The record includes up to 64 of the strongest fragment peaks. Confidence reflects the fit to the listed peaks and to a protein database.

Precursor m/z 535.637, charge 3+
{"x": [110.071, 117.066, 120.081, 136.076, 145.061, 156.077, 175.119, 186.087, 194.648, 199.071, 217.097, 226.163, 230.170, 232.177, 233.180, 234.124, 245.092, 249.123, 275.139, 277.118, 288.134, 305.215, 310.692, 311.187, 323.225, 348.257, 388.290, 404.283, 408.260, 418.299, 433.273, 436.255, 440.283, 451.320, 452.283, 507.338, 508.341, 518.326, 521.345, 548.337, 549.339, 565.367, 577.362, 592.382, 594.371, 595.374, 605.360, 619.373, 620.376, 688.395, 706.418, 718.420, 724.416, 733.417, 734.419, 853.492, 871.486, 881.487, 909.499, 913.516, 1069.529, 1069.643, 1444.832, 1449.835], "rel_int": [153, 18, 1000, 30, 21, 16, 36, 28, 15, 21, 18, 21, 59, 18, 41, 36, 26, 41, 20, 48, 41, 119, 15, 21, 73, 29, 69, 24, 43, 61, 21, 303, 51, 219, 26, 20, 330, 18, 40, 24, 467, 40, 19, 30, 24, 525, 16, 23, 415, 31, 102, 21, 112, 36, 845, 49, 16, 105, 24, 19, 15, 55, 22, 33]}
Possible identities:
1. [+304.2071]-MLANFESGK[+304.2071] (firm, 99%)
Monoisotopic mass: 1603.8889 Da
Backbone bonds with an ion: 8 of 8
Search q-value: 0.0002
Protein match: Probable ATP-dependent RNA helicase DDX23 (Ddx23, A6KC96)
Residues: 587-595
Species: Rattus norvegicus
Precursor neutral mass: 1603.889 Da
Residues the ladder does not order: none
Fragment matches:
imm F 120.08
b4 734.42
y3 595.37
b2 549.34
b3 620.38
y2 508.34
b1 436.26
y1 451.32
tag ion 305.22
y4 724.42
b5 881.49
a5 853.49
internal FE 277.12
a1 408.26
internal FE-28 249.12
a2 521.35
a3 592.38
internal AN 186.09
y1(2+) 226.16
internal SG 145.06
y3-18 577.36
internal SG-28 117.07
y5 871.49

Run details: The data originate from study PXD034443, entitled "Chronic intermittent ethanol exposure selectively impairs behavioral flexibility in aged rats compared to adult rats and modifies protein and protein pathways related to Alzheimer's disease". Sample source (organism): Rattus norvegicus. Conditions of this sample: material: hippocampus; time: aged (70 weeks old at start); tmt mix: ethanol gavage and water gavage rats; fraction: 12. Enzyme: trypsin. Acquisition instrument: Q Exactive HF.